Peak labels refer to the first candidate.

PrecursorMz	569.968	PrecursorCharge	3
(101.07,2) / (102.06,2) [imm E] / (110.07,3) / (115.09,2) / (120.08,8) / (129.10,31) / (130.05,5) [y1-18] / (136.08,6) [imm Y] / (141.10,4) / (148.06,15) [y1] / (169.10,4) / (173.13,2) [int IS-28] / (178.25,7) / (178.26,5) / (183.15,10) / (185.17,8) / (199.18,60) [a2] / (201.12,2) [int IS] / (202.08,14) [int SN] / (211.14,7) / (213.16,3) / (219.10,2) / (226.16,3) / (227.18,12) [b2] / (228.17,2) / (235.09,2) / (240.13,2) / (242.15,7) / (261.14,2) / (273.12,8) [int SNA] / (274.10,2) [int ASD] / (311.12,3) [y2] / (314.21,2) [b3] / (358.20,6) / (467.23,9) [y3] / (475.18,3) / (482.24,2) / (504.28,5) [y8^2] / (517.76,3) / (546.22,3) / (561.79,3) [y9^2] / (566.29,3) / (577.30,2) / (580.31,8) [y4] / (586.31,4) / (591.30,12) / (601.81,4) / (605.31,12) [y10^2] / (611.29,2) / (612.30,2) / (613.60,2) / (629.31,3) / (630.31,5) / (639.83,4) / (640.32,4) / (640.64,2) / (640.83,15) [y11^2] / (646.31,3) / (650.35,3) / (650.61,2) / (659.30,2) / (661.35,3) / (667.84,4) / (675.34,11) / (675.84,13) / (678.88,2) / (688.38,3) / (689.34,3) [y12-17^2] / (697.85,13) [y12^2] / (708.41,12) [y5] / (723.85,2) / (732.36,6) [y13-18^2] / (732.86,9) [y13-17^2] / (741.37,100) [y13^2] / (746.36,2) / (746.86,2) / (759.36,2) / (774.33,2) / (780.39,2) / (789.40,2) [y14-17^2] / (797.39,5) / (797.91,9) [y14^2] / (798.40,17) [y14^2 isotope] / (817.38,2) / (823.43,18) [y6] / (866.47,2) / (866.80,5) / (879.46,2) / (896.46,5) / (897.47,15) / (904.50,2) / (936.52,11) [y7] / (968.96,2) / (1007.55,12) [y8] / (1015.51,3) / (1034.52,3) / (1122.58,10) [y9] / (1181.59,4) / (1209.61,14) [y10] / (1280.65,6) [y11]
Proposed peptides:
1. LISNASDALDKIRYE [99%]
Calculated mass: 1706.8839 Da
Matched intensity: 60%
Backbone bonds with an ion: 14 of 14
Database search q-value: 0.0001
Neutral mass: 1706.882 Da
Residues whose order the peaks leave open: none

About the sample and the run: The sample was prepared from Homo sapiens. Sample details: material: cell lysate affinity pull-down; extract: anti-HA pull-down. Peptides were produced with Glu-C as the protease. These are HCD spectra acquired on Orbitrap Fusion Lumos.